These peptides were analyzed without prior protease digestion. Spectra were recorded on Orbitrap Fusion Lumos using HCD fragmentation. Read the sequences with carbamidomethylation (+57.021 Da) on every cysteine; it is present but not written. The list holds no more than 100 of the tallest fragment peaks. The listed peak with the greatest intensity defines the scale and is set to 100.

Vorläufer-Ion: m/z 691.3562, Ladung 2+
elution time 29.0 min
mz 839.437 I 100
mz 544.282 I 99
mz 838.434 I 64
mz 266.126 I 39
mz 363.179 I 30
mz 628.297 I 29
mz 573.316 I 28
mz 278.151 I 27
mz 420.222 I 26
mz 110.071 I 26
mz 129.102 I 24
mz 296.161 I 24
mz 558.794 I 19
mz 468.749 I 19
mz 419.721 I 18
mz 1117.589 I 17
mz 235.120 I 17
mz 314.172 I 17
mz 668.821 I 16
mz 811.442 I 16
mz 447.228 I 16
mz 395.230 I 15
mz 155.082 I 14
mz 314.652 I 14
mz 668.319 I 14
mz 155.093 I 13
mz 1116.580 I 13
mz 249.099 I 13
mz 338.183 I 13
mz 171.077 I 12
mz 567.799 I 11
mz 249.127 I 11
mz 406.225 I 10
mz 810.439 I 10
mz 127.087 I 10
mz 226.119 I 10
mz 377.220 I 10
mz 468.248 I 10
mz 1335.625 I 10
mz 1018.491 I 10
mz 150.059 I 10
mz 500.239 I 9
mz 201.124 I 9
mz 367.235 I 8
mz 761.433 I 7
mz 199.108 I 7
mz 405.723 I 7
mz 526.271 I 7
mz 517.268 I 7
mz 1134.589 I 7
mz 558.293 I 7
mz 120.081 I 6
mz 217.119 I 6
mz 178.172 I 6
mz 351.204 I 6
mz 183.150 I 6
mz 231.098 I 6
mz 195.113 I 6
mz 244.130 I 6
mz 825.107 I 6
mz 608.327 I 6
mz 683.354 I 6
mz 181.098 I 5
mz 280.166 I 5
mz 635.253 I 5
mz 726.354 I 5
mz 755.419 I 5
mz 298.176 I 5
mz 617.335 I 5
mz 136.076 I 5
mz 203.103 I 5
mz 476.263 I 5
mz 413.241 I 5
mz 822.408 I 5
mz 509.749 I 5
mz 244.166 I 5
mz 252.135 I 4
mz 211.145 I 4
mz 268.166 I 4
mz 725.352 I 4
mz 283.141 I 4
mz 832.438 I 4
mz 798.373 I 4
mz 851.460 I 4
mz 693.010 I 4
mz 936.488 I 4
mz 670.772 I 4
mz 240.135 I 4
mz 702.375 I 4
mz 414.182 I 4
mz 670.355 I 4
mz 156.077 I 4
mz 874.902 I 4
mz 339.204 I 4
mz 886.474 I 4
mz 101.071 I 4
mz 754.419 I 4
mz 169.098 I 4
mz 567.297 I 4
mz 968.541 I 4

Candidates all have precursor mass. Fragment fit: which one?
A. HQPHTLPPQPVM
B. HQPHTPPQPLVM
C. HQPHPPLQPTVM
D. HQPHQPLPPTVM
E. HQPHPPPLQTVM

D, i.e. HQPHQPLPPTVM.

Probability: 99%
Ion assignments:
150.06: y1
249.13: y2
447.23: y4
544.28: y5
754.42: y7
1116.58: y10
558.79: y10++
266.13: b2
363.18: b3
500.24: b4
628.30: b5
725.35: b6
838.43: b7
419.72: b7++
468.25: b8++
567.30: b10++
526.27: y5-H2O
249.10: b2-NH3
558.29: b10-H2O++
810.44: a7
278.15: PPT-H2O internal
280.17: PTV-H2O internal
296.16: PPT internal
298.18: PTV internal
339.20: QPL internal
395.23: PPTV internal
476.26: HQPL internal
573.32: PHQPL internal
101.07: immonium Q
110.07: immonium H
1117.59: y10 iso1